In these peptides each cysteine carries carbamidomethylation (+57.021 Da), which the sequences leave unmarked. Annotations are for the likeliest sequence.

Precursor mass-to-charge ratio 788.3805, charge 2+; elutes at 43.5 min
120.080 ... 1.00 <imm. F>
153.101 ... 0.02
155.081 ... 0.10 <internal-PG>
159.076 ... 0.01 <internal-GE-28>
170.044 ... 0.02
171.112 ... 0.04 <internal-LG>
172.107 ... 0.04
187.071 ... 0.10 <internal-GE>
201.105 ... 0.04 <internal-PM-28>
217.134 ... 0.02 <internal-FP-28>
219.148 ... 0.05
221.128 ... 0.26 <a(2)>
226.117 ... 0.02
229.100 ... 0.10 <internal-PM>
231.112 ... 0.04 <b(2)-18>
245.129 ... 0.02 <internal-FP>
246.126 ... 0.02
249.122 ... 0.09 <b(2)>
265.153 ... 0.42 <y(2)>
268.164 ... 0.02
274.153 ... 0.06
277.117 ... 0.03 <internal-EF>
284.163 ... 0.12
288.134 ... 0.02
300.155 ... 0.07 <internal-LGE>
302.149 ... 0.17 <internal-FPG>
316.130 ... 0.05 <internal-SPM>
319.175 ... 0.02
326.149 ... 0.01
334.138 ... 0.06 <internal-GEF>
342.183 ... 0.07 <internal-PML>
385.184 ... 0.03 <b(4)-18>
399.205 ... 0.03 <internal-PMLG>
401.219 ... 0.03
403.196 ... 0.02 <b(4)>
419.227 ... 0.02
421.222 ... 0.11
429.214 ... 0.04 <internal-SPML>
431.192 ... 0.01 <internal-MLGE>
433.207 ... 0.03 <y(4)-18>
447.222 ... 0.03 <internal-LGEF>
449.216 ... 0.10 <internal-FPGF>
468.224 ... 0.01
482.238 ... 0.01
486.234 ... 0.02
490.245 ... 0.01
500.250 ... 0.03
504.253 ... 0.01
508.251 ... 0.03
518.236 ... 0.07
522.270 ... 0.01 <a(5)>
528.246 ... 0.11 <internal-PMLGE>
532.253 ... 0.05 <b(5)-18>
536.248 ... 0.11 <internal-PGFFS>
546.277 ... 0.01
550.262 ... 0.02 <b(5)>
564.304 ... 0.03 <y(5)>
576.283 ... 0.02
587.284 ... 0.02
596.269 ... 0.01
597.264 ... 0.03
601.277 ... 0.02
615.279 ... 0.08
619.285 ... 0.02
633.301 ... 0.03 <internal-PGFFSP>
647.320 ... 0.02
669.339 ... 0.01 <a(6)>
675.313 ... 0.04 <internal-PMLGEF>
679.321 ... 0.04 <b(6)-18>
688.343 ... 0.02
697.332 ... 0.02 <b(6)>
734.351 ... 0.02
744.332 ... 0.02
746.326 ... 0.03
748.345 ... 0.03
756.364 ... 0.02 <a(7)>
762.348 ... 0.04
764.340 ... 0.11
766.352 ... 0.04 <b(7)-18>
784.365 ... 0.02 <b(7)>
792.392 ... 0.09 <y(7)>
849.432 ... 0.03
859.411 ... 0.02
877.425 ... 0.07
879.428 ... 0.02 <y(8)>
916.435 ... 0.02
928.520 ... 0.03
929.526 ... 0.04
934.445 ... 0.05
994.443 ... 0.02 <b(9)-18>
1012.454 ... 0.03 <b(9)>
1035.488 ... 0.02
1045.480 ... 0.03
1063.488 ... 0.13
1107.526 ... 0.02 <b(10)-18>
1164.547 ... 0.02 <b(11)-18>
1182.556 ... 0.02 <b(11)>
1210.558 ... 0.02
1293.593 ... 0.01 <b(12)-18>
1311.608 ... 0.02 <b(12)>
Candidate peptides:
  TFPGFFSPMLGEFV | 0.99
Molecular formula: C78H106N14O19S | Calculated monoisotopic mass: 1574.7479 Da | Mass error: -0.9 ppm | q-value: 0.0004 | Protein's organism: Homo sapiens

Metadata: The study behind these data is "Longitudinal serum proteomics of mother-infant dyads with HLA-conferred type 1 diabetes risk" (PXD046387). Material from Homo sapiens was analysed. Protein digestion was performed with trypsin. The fragmentation method was HCD, and the measurements were made on Q Exactive HF.